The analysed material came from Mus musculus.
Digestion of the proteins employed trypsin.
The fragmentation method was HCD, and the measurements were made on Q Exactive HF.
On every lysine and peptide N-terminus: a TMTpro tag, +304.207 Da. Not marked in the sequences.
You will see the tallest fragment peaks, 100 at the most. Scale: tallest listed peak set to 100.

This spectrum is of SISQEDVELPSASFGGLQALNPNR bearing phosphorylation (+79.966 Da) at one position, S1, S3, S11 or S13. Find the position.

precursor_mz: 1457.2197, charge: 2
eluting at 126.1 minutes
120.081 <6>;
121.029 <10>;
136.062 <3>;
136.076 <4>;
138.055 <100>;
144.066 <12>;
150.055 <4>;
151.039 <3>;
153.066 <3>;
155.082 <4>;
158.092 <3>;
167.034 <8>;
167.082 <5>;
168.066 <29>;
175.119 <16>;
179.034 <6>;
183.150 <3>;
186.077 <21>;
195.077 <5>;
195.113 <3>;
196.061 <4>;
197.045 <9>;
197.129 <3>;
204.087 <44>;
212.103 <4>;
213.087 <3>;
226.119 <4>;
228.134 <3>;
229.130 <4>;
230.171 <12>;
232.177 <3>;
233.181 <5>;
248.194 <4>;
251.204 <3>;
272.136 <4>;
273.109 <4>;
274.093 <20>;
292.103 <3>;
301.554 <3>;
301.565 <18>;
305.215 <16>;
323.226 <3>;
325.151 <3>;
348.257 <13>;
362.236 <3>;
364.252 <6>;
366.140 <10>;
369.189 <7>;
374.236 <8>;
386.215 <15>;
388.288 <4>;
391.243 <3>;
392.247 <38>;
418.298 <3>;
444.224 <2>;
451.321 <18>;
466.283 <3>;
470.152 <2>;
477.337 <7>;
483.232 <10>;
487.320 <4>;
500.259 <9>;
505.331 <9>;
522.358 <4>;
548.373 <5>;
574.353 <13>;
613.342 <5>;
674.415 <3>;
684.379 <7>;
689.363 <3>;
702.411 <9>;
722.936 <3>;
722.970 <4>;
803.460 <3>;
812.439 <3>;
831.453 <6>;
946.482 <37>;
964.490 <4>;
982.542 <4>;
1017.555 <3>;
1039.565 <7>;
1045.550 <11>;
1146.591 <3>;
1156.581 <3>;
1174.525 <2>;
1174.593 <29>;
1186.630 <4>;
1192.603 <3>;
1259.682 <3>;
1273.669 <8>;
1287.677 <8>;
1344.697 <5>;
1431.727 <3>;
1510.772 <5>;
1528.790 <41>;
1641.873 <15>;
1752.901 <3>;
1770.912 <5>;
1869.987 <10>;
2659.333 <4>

The modified residue is S3: SIS(+79.97)QEDVELPSASFGGLQALNPNR. Ion(s) b1 at 392.247 and b2 at 505.331: match for S3, no match for S1. A modification at S3 accounts for y15 at 1528.790, y16 at 1641.873 and y18 at 1869.987, whereas one at S11 does not. y15 at 1528.790, y16 at 1641.873 and y18 at 1869.987 can be explained by S3 but not by S13.

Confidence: strong, 95%
Assigned peaks: 120.081 = imm. F, 158.092 = y1-NH3, 175.119 = y1, 212.103 = internal NP, 228.134 = internal LN, 272.136 = y2-NH3, 305.215 = intact tag, 364.252 = a1, 369.189 = y3-NH3, 386.215 = y3, 392.247 = b1, 477.337 = a2, 483.232 = y4-NH3, 487.320 = b2-H2O, 500.259 = y4, 505.331 = b2, 574.353 = b3-H3PO4, 613.342 = y5, 684.379 = y6, 702.411 = b4-H3PO4, 812.439 = y7, 831.453 = b5-H3PO4, 946.482 = b6-H3PO4, 982.542 = y9, 1039.565 = y10, 1045.550 = b7-H3PO4, 1174.593 = b8-H3PO4, 1186.630 = y11, 1273.669 = y12, 1287.677 = b9-H3PO4, 1344.697 = y13, 1431.727 = y14, 1510.772 = y15-H2O, 1528.790 = y15, 1641.873 = y16, 1752.901 = y17-H2O, 1770.912 = y17, 1869.987 = y18